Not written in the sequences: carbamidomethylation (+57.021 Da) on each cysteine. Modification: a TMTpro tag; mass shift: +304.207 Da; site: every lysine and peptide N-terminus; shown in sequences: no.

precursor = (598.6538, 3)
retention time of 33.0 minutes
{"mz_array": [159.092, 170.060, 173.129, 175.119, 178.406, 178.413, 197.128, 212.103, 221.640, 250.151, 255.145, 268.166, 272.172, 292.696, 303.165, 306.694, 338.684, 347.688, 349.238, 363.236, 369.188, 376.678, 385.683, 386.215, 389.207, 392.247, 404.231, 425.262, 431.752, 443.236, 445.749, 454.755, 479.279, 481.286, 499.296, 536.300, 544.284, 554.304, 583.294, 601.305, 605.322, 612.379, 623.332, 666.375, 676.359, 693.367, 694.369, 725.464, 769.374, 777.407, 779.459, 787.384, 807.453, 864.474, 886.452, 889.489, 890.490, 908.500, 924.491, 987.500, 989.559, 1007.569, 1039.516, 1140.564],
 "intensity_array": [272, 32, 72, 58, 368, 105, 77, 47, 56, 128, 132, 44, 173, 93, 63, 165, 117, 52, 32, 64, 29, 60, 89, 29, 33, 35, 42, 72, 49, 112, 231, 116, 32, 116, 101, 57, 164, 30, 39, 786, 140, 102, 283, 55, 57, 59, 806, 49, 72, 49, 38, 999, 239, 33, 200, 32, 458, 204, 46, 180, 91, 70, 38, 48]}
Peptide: SSGSALTVWGTGNPR - 99%
Mods: only the fixed ones
Calculated mass: 1792.9393 Da
Mass error: +0.2 ppm
Matched intensity: 68%
From protein: GDP-L-fucose synthase (GFUS, Q13630)
Peak labels:
159.092,W immonium
175.119,y_1
212.103,NP internal
255.145,y_2-NH3
272.172,y_2
369.188,y_3-NH3
385.683,y_7-NH3^2+
386.215,y_3
392.247,b_1
443.236,y_4
479.279,b_2
536.300,b_3
544.284,y_5
583.294,y_6-H2O
601.305,y_6
605.322,b_4-H2O
623.332,b_4
666.375,a_5
676.359,b_5-H2O
694.369,b_5
769.374,y_7-H2O
779.459,a_6
787.384,y_7
807.453,b_6
886.452,y_8
890.490,b_7-H2O
908.500,b_7
987.500,y_9
989.559,b_8-H2O
1007.569,b_8

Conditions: Taxon: Homo sapiens. Conditions of this sample: strain: HCT116; material: cell lysate; extract: soluble fraction after 48-58 °C heat gradient; multiplexed treatments: water control, O-acetyl-ADP-ribose, ADP-ribose, nicotinamide, NAD, AMP (1 mM each). Cleaved with trypsin. The fragmentation method was HCD, and the measurements were made on Orbitrap Fusion Lumos.